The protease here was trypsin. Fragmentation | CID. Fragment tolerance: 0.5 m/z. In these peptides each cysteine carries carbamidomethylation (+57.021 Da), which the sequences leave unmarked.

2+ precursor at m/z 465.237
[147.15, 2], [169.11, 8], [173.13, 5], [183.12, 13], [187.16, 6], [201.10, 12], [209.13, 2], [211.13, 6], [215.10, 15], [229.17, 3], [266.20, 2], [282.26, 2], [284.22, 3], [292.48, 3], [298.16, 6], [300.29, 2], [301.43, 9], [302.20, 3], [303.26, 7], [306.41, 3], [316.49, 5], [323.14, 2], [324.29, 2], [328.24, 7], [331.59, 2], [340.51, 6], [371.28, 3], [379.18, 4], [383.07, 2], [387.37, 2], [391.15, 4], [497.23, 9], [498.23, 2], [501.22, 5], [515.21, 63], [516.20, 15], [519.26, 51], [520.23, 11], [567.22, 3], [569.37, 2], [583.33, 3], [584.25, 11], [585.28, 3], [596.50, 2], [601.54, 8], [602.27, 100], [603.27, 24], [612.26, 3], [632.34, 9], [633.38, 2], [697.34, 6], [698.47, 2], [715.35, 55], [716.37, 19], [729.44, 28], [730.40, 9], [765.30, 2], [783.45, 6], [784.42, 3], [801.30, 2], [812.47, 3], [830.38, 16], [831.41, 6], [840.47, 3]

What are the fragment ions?
  147.15 y1
  284.22 y2
  371.28 y3
  515.21 y5
  602.27 y6
  715.35 y7
  830.38 y8
  215.10 b2
  328.24 b3
  783.45 b8
  266.20 y2-H2O
  497.23 y5-H2O
  584.25 y6-H2O
  697.34 y7-H2O
  812.47 y8-H2O
  765.30 b8-H2O
  187.16 a2
  516.20 y5 M+1
  603.27 y6 M+1
  698.47 y7-H2O M+1
  716.37 y7 M+1
  784.42 b8 M+1
  831.41 y8 M+1

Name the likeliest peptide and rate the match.
1) VDLSGSSHK: high

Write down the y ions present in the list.
y1, y2, y3, y5, y6, y7 and y8.

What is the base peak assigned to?
m/z 602.27 = y6; the last 6 residues (SGSSHK), charge 1+.

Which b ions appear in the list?
b2, b3 and b8.

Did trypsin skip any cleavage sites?
No site was missed.